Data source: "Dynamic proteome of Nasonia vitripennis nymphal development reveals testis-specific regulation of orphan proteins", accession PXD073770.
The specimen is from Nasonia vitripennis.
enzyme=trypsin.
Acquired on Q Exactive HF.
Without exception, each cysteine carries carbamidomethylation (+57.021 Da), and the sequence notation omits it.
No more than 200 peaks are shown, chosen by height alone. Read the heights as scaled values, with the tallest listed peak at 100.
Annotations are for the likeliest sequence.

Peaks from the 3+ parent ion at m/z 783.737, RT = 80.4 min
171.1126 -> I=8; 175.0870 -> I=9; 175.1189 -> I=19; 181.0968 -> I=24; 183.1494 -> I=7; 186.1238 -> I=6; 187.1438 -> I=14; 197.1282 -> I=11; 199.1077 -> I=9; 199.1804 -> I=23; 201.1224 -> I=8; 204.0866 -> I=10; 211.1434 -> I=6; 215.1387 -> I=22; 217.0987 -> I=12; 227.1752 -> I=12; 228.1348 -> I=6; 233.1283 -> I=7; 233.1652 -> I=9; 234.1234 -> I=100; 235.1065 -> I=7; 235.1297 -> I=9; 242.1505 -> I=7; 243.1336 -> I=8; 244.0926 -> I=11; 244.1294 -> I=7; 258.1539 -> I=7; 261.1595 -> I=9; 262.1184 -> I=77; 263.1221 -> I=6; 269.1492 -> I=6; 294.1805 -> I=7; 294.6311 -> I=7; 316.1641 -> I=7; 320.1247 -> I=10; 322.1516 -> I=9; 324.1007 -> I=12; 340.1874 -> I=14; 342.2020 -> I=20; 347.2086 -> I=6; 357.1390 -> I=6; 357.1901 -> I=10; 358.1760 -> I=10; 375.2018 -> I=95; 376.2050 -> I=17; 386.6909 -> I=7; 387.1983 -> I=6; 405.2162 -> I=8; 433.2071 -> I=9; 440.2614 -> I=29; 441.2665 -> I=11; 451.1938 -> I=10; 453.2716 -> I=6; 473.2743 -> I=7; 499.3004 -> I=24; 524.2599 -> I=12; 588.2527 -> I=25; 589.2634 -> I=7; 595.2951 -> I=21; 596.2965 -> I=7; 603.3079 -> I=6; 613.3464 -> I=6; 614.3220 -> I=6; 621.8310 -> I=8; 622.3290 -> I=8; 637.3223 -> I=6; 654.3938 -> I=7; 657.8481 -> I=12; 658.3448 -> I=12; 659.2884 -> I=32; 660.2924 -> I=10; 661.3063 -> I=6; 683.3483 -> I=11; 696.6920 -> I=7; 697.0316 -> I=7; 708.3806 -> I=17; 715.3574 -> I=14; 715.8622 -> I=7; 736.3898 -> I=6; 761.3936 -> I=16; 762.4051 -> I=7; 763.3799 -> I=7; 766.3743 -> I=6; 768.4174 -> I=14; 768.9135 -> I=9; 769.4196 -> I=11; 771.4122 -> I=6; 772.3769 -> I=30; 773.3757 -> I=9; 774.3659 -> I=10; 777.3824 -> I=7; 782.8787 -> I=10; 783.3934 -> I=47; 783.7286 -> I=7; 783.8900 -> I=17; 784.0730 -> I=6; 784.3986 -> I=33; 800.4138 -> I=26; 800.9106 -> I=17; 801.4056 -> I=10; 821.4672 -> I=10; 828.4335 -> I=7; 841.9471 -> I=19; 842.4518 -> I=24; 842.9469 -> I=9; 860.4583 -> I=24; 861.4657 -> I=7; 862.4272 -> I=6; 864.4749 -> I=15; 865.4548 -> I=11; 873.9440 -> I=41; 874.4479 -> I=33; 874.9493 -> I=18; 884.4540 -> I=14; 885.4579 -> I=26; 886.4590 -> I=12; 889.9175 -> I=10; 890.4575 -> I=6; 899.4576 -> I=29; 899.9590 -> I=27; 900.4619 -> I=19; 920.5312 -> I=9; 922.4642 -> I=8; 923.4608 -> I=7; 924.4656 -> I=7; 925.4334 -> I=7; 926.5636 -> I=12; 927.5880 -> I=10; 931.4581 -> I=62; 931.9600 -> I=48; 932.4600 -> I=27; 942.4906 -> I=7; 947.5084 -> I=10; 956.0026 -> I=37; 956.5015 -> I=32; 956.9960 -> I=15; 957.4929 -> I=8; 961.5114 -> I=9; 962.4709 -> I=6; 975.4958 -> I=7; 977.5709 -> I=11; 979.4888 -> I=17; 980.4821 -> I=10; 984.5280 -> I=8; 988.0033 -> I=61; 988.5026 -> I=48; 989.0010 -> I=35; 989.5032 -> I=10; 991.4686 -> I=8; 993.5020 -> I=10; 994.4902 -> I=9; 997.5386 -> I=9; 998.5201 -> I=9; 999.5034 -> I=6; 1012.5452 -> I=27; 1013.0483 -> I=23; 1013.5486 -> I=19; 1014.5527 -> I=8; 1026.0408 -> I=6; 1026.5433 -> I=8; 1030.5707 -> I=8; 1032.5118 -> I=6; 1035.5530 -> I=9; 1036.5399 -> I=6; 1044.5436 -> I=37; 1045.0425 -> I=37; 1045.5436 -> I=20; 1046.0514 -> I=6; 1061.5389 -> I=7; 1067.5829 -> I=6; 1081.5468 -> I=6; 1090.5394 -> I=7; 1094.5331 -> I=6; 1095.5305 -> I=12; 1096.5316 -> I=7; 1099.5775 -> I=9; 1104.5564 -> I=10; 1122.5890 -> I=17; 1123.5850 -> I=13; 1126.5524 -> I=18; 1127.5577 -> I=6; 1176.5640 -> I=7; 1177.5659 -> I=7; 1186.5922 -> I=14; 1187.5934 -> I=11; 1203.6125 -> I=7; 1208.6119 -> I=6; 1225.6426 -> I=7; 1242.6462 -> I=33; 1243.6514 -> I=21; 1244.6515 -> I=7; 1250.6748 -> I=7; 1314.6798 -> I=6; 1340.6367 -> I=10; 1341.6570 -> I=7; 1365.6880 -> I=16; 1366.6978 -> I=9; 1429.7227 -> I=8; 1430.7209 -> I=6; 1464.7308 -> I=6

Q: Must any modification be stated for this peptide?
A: Yes, report oxidation on M19.

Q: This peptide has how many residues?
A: Its length is 20 residues.

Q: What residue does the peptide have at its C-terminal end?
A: It is arginine (R).

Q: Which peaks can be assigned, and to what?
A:
| m/z | ion |
|---|---|
| 234.12 | a2 |
| 375.20 | b3 |
| 262.12 | b2 |
| 931.46 | y16(2+) |
| 988.00 | y17(2+) |
| 988.50 | y17(2+) 13C |
| 931.96 | y16(2+) 13C |
| 873.94 | y15(2+) |
| 956.00 | y17-CH4SO(2+) |
| 1044.54 | y18(2+) |
| 1045.04 | y18(2+) 13C |
| 989.00 | y17(2+) 13C2 |
| 874.45 | y15(2+) 13C |
| 956.50 | y17-CH4SO(2+) 13C |
| 659.29 | y5 |
| 772.38 | y6 |
| 899.46 | y16-CH4SO(2+) |
| 932.46 | y16(2+) 13C2 |
| 899.96 | y16-CH4SO(2+) 13C |
| 1012.55 | y18-CH4SO(2+) |
| 800.41 | y14(2+) |
| 885.46 | y7 |
| 588.25 | y4 |
| 842.45 | y15-CH4SO(2+) 13C |
| 1013.05 | y18-CH4SO(2+) 13C |
| 199.18 | int(LI-CO) |
| 595.30 | y5-CH4SO |
| 1045.54 | y18(2+) 13C2 |
| 342.20 | int(LID) |
| 175.12 | y1 |
| 841.95 | y15-CH4SO(2+) |
| 900.46 | y16-CH4SO(2+) 13C2 |
| 1013.55 | y18-CH4SO(2+) 13C2 |
| 874.95 | y15(2+) 13C2 |
| 800.91 | y14(2+) 13C |
| 376.21 | b3 13C |
| 1122.59 | y10-CH4SO |
| 708.38 | y6-CH4SO |
| 979.49 | y17-NH3(2+) |
| 1365.69 | b12 |
| 957.00 | y17-CH4SO(2+) 13C2 |
| 1186.59 | y10 |
| 715.36 | y12(2+) |
| 768.42 | y14-CH4SO(2+) |
| 1123.59 | y10-CH4SO 13C |
| 886.46 | y7 13C |
| 657.85 | y11(2+) |
| 217.10 | y3-H2O(2+) |
| 227.18 | int(LI) |
| 658.34 | y11(2+) 13C |
| 524.26 | y4-CH4SO |
| 1187.59 | y10 13C |
| 769.42 | y14-CH4SO(2+) 13C2 |
| 683.35 | b12(2+) |
| 660.29 | y5 13C |
| 801.41 | y14(2+) 13C2 |
| 451.19 | y3 |
| 989.50 | y17(2+) 13C3 |
| 821.47 | y7-CH4SO |
| 358.18 | b3-NH3 |
| 320.12 | int(DFG) |
| 357.19 | b3-H2O |
| 1366.70 | b12 13C |
| 322.15 | y2 |
| 773.38 | y6 13C |
| 433.21 | int(IDFG) |
| 842.95 | y15-CH4SO(2+) 13C2 |
| 233.17 | int(FL-CO) |
| 768.91 | y14-CH4SO(2+) 13C |
| 1035.55 | y18-H2O(2+) |
| 261.16 | int(FL) |
| 920.53 | y8-CH4SO |
| 1429.72 | y12 |
| 984.53 | y8 |
| 171.11 | int(GI) |
| 957.49 | y17-CH4SO(2+) 13C3 |
| 922.46 | y16-H2O(2+) |
| 294.63 | y4(2+) |
| 762.41 | p-CH4SO(3+) |
| 715.86 | y12(2+) 13C |
| 596.30 | y5-CH4SO 13C |
| 258.15 | y2-CH4SO |
| 244.13 | int(DK) |
| 763.38 | y13-NH3(2+) |
| 386.69 | y6(2+) |
| 387.20 | y3-CH4SO |
| 263.12 | b2 13C |
| 1430.72 | y12 13C |
| 1046.05 | y18(2+) 13C3 |
| 1081.55 | y9-H2O |
| 1464.73 | b13 |
| 1314.68 | y11 |
| 347.21 | a3 |
| 603.31 | b5 |

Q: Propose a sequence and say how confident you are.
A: NFLIDFGIDKSDVLLAHEM[+15.9949]R
Assignment confidence: confident
Looks chimeric with: YCPDGLVFDPLNR [z=2] - b2 324.10, y4 499.30, y5 614.32, y6 761.39, y7 860.46, y9 1030.57, y11 1242.65